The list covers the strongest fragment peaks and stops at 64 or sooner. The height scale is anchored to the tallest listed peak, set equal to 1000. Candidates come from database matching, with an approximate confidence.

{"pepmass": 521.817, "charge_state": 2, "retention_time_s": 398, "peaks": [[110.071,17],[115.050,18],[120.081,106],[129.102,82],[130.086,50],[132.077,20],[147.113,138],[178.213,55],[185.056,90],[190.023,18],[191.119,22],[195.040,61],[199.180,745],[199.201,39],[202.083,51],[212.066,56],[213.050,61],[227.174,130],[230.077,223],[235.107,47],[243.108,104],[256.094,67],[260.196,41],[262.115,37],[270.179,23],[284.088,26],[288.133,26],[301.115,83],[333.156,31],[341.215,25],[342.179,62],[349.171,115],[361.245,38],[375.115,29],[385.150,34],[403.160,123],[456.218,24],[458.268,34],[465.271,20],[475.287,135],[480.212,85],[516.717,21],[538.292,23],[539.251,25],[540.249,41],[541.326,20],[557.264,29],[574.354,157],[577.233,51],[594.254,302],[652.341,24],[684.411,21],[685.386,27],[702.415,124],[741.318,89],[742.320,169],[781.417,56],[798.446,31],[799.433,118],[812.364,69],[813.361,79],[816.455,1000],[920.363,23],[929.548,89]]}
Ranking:
1) LINQVNTIK (very strong, 99%)
PTMs: none
Chemical formula: C46H83N13O14
Intensity explained: 55%
Bonds covered: 8 of 8
Precursor neutral mass: 1041.619 Da
Peak labels: y7 816.455, a2 199.180, y5 574.354, y1 147.113, y4 475.287, b2 227.174, y6 702.415, y7-NH3 799.433, int NQ 243.108, y8 929.548, y1-H2O 129.102, int NQV 342.179, y1-NH3 130.086, y2 260.196, y3 361.245, y4-NH3 458.268, y7-H2O 798.446, y6-NH3 685.386, b3 341.215, int NQVN 456.218, y6-H2O 684.411, y8^2+ 465.271

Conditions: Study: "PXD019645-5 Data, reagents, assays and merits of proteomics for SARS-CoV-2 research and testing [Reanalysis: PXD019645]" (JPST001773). Digestion of the proteins employed trypsin. The spectra were recorded on Orbitrap Fusion Lumos.